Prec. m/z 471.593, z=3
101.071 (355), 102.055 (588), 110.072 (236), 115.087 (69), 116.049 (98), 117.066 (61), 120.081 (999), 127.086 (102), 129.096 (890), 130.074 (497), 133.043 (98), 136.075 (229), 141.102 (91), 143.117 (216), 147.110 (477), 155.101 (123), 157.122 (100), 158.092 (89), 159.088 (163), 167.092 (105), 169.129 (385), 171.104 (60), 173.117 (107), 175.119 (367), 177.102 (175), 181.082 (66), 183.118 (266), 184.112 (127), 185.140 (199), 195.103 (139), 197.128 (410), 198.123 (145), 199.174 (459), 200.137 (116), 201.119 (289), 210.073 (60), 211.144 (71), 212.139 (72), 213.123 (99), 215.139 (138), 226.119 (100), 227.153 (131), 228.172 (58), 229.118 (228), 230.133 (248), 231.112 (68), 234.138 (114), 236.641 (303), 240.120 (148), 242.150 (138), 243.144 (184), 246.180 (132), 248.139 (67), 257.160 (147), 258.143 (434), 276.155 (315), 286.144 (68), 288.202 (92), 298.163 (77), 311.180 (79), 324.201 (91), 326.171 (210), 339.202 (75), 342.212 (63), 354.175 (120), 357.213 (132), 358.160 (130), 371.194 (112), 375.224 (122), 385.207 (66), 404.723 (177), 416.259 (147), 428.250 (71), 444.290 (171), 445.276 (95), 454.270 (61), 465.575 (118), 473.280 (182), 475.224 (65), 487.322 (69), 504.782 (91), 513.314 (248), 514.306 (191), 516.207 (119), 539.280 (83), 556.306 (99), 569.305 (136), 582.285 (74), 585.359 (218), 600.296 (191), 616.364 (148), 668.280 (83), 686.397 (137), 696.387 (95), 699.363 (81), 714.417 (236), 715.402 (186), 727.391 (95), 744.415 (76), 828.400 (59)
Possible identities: {"[+57.0215]-GKVEEVELPVEK": "fair, 65%", "GK[+57.0215]VEEVELPVEK": "speculative, 5%", "anything else": "speculative, 30%"}
The fragments leave the site open.
Measured neutral mass: 1411.757 Da
Peak labels for the leading candidate: 102.06 = Imm-E; 147.11 = y1+; 258.14 = y2-H2O+; 276.16 = y2+; 236.64 = y4++; 585.36 = y5+; 600.30 = b5+; 243.14 = b2+; 569.31 = b10++; 357.21 = y3-H2O+; 375.22 = y3+; 226.12 = b2-NH3+; 696.39 = y6-H2O+; 324.20 = b3-H2O+; 699.36 = b6+; 582.29 = b5-H2O+; 342.21 = b3+; 454.27 = y4-H2O+; 828.40 = b7+

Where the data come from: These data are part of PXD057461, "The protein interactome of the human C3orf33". Taxon: Homo sapiens. enzyme=trypsin. Mass spectrometer used: Q Exactive.